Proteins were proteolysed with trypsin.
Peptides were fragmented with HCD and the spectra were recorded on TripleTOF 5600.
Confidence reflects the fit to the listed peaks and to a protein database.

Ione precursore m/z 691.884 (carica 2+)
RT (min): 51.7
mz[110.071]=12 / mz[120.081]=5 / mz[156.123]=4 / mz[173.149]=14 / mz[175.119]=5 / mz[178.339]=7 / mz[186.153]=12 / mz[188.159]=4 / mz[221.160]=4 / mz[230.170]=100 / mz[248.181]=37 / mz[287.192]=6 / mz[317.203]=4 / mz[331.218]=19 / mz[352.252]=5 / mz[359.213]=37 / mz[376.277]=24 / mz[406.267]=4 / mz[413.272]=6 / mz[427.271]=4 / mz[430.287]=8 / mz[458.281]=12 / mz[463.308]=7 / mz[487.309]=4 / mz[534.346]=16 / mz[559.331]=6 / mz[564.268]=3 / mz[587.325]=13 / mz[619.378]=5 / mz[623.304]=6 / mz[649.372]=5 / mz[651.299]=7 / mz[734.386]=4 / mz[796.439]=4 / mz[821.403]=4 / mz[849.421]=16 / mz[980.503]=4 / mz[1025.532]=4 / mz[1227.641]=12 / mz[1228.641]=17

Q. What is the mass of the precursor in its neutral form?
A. From (m/z − 1.00728) × 2 we get 1381.753 Da.

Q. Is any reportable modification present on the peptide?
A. Yes, record a TMT 6/10/11-plex tag on the N-terminus and a TMT 6/10/11-plex tag on K8.

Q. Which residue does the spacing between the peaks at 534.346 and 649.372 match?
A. That is a gap of 115.026, so it matches aspartate (D) (residue mass 115.027).

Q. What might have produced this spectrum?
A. [+229.1629]-EVEFDASK[+229.1629] 99%

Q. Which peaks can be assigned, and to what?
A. 120.081 [imm F] | 230.170 [intact tag] | 331.218 [a1] | 359.213 [b1] | 376.277 [y1] | 430.287 [a2] | 458.281 [b2] | 463.308 [y2] | 534.346 [y3] | 559.331 [a3] | 587.325 [b3] | 649.372 [y4] | 734.386 [b4] | 796.439 [y5] | 849.421 [b5]
Likely co-fragmented peptide: [+229.1629]-SSC[+57.0215]SIGWK[+229.1629]/2 at m/z 691.88, with 564.268 [b3] | 619.378 [y3] | 651.299 [b4] | 821.403 [b6]